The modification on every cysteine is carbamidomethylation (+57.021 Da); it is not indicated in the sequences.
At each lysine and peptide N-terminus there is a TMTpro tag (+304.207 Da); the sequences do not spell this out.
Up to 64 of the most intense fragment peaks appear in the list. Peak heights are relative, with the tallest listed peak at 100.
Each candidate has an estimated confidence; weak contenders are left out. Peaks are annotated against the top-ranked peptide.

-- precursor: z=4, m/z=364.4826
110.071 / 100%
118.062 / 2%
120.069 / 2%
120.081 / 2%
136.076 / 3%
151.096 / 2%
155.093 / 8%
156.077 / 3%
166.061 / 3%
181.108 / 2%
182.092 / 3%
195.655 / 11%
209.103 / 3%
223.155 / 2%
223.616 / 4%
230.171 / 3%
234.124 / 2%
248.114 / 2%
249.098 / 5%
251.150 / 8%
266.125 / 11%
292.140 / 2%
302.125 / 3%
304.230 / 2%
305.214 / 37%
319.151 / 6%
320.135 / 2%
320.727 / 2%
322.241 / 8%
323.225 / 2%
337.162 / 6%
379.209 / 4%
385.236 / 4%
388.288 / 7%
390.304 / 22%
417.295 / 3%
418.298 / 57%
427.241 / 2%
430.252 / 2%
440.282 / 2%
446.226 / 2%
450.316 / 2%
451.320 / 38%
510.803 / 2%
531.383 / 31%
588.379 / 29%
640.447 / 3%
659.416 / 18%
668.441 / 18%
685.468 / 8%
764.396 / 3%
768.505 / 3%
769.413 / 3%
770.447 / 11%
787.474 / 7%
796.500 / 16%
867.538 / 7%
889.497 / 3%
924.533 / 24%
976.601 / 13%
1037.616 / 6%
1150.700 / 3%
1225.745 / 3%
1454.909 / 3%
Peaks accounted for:
110.071 H immonium
181.108 int AH-CO
209.103 int AH
223.155 int LH-CO
251.150 int LH
266.125 int HQ
305.214 whole tag
337.162 int HQA
379.209 int LHQ
390.304 a1
418.298 b1
451.320 y1
510.803 y6-NH3 2+
531.383 b2
588.379 y2
640.447 a3
659.416 y3
668.441 b3
768.505 a4
770.447 y4-NH3
787.474 y4
796.500 b4
867.538 b5
924.533 y5
1037.616 y6
1454.909 parent
Best candidate: ILHQAHK - 0.99
PTMs: only the fixed ones | Formula: C54[13C]14H113N15[15N]4O15 | Monoisotopic mass: 1453.9015 Da | Mass error: -0.1 ppm | Intensity explained: 77% | Residues whose order the peaks leave open: none

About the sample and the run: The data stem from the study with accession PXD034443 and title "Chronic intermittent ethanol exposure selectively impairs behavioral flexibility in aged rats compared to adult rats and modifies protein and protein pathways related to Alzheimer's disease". Species sampled: Rattus norvegicus. Recorded for this sample: material: hippocampus; time: young adult (8 weeks old at start); tmt mix: ethanol gavage and water gavage rats; fraction: 16. Digested with trypsin. Acquisition instrument: Q Exactive HF.